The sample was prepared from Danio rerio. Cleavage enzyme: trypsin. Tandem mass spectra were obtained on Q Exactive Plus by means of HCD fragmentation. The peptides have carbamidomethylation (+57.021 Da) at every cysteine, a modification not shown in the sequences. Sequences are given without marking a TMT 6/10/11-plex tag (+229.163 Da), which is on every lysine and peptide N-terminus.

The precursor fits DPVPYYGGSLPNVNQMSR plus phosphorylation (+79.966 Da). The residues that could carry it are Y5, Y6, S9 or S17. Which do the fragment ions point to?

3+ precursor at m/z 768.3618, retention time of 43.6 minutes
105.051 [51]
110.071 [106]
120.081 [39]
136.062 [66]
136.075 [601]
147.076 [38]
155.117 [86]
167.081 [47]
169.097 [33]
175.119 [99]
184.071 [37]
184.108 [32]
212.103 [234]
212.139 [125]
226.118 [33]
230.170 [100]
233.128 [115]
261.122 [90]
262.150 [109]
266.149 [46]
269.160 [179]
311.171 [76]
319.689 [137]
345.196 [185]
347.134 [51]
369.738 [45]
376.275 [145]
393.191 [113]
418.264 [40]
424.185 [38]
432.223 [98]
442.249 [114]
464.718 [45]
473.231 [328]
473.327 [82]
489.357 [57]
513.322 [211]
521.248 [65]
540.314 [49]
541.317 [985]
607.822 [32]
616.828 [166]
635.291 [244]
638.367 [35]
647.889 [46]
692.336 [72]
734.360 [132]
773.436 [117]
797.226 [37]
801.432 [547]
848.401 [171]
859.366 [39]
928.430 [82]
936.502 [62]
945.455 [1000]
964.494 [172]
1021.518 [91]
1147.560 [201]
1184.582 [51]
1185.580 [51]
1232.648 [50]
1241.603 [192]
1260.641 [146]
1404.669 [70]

S9 is the modified position, so the peptide reads DPVPYYGGS(ph)LPNVNQMSR. b6+ at 964.494 and b7+ at 1021.518: consistent with S9, not with Y6. The site that agrees with b5+ at 801.432, b6+ at 964.494 and b7+ at 1021.518 is S9 and not Y5. y8++ at 473.231, y5+ at 635.291 and y8+ at 945.455 can be explained by S9 but not by S17.

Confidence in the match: 99%
Peak identities: 136.075: immonium Y | 175.119: y1+ | 184.108: int PN-CO | 212.103: int PN | 230.170: cleaved tag | 233.128: int PY-CO | 261.122: int PY | 262.150: y2+ | 311.171: int PNV | 345.196: b1+ | 393.191: y3+ | 424.185: int PYY | 442.249: b2+ | 464.718: y8-NH3++ | 473.231: y8++ | 513.322: a3+ | 521.248: y4+ | 541.317: b3+ | 635.291: y5+ | 638.367: b4+ | 734.360: y6+ | 773.436: a5+ | 801.432: b5+ | 848.401: y7+ | 928.430: y8-NH3+ | 936.502: a6+ | 945.455: y8+ | 964.494: b6+ | 1021.518: b7+ | 1147.560: b9-H3PO4+ | 1184.582: y11-H3PO4+ | 1185.580: y11-H3PO4+ M+1 | 1241.603: y12-H3PO4+ | 1260.641: b10-H3PO4+ | 1404.669: y13-H3PO4+